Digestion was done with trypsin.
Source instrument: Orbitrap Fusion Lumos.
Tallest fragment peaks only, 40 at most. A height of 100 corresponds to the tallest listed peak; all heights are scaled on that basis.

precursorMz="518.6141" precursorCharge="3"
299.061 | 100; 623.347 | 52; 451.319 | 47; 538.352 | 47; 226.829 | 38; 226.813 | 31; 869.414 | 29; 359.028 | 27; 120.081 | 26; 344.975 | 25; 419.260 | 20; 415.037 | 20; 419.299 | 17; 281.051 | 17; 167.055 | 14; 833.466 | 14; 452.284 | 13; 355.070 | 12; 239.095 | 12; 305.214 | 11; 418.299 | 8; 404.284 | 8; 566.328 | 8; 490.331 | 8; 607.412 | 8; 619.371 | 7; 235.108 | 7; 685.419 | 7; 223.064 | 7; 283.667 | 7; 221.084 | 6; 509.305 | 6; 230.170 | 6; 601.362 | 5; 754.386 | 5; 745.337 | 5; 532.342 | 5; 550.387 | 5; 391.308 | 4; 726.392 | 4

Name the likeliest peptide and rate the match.
(+304.21)-FGGGMDFSK(+304.21)
Estimated confidence: 99%
Next best: n/a

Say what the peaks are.
F immonium at 120.08 | tag ion at 305.21 | y1 at 451.32 | b1 at 452.28 | b2 at 509.31 | y2 at 538.35 | b3 at 566.33 | b4 at 623.35 | y3 at 685.42 | a5 at 726.39 | b5 at 754.39 | b6 at 869.41

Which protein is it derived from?
Lipoprotein (Bd0193, Q6MR99), residues 428 to 436.

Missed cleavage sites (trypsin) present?
Missed sites: 0.